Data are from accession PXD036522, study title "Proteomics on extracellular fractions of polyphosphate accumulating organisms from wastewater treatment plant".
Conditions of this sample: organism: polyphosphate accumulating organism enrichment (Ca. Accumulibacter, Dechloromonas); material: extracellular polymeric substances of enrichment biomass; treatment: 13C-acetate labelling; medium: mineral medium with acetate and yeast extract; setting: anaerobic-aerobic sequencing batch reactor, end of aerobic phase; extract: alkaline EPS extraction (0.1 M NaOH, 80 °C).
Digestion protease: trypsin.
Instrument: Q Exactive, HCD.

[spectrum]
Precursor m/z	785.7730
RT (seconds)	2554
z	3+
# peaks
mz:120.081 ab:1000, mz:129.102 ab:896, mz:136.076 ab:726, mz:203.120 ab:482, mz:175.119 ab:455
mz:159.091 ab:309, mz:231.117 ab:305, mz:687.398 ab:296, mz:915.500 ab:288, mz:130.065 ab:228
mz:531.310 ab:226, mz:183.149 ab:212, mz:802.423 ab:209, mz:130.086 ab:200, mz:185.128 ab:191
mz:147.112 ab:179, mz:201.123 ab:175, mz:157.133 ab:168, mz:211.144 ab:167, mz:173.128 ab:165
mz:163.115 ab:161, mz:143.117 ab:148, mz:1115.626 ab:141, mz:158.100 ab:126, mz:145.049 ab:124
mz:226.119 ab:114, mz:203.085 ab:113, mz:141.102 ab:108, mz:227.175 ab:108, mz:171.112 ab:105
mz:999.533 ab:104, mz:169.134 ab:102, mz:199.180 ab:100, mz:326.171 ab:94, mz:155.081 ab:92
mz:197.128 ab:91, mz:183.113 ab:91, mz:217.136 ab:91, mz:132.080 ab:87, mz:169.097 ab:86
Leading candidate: MVMAIKPEVLQSIIDGVPMKR, probability 0.90
Error: +3.6 ppm; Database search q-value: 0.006; Neutral mass: 2354.297 Da; Stretches of unproven order: M1-V2, M3-V9, L10-Q11, S12-I13, G16-V17, P18-K20
Peaks accounted for:
| m/z | ion |
|---|---|
| 203.12 | a2+ |
| 175.12 | y1+ |
| 231.12 | b2+ |
| 687.40 | y6+ |
| 915.50 | y8+ |
| 531.31 | y4+ |
| 802.42 | y7+ |
| 1115.63 | y10+ |
| 999.53 | b9+ |
| 326.17 | PEV internal |